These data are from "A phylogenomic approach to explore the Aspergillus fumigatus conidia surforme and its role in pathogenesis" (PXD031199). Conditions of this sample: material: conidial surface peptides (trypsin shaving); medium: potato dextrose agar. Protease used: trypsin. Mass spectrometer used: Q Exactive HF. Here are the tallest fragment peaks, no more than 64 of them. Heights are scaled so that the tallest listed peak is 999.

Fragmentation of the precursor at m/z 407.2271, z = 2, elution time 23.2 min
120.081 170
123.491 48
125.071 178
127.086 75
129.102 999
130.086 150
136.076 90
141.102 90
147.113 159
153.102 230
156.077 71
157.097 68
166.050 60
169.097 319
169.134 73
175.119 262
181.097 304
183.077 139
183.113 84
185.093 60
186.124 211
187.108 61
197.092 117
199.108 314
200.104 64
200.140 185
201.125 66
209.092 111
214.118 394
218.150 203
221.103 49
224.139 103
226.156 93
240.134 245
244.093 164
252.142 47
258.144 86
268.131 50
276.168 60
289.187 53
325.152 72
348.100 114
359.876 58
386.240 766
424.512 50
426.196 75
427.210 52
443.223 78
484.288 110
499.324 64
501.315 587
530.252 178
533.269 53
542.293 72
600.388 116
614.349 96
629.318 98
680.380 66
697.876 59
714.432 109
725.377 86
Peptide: AQDIPAAK, probability 99%
Modifications: none; Chemical formula: C35H60N10O12; Calculated mass: 812.4392 Da; Error: +0.5 ppm; Measured neutral mass: 812.440 Da; Peptide ends: one end was not made by the enzyme; Order not fixed by the main ion series: A1-Q2
Peak labels:
129.10 y1-18
130.09 y1-17
147.11 y1
183.08 b2-17
200.10 b2
200.14 y2-18
201.13 y2-17
218.15 y2
289.19 y3
386.24 y4
499.32 y5
614.35 y6
725.38 y7-17